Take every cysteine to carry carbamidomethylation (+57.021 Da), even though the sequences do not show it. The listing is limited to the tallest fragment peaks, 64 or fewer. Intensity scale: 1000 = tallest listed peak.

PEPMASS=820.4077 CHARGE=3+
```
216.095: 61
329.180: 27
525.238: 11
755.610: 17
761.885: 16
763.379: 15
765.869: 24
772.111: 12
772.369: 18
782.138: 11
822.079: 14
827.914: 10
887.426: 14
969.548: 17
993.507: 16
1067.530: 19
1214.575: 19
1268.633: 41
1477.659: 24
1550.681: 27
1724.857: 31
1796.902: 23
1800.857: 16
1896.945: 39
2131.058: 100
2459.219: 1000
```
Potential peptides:
1) SQIFSTAADGQTEVTIHVVQGDR (prob. 0.60)
Precursor neutral mass: 2458.201 Da
Peak identities: 216.095 -> b2 | 329.180 -> b3 | 1724.857 -> y16 | 1896.945 -> y18 | 2131.058 -> y20 | 2459.219 -> parent

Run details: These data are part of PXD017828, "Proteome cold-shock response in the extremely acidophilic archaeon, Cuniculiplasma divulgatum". Species sampled: Cuniculiplasma divulgatum. Sample details: strain: S5 (JCM 30642T); material: cells; medium: modified DSMZ medium 88. Digest: trypsin.